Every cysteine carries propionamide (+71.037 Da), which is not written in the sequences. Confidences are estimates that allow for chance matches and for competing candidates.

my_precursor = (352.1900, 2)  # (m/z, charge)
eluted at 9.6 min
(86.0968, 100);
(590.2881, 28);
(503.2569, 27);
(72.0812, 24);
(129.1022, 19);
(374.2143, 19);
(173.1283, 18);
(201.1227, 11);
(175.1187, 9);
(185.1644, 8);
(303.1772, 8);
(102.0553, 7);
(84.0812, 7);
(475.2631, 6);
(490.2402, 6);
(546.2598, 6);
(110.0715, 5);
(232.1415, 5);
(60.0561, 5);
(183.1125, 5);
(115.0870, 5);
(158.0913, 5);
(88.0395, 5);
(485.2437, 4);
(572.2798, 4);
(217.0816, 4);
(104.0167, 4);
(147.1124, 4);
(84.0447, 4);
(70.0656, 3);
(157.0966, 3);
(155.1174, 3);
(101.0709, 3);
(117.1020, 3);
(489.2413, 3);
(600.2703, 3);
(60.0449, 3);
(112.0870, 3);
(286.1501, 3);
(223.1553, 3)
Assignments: [(60.04, "imm S"), (84.04, "imm E-H2O"), (86.10, "imm L/I"), (102.06, "imm E"), (112.09, "imm R-NH3"), (158.09, "y1-NH3"), (173.13, "a2"), (175.12, "y1"), (183.11, "b2-H2O"), (201.12, "b2"), (217.08, "internal SE"), (232.14, "y2"), (286.15, "y3-NH3"), (303.18, "y3"), (374.21, "y4"), (485.24, "y5-H2O"), (503.26, "y5"), (572.28, "y6-H2O"), (590.29, "y6")]
First choice: LSEAAGR
How sure: 0.99
Modified residues: none; Chemical formula: C28H50N10O11; Calculated mass: 702.3661 Da; Precursor mass error: -0.9 ppm; Intensity explained: 68%; Protein's organism: Bos taurus; Precursor neutral mass: 702.365 Da; Stretches of unproven order: none

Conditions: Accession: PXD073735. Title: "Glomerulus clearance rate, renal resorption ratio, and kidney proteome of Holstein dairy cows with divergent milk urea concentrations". The biological source of the sample is Bos taurus. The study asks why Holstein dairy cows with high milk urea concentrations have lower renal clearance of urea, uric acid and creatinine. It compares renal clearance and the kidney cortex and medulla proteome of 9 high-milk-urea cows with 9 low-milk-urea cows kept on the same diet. Protease: trypsin. The measurements were made on Q Exactive HF.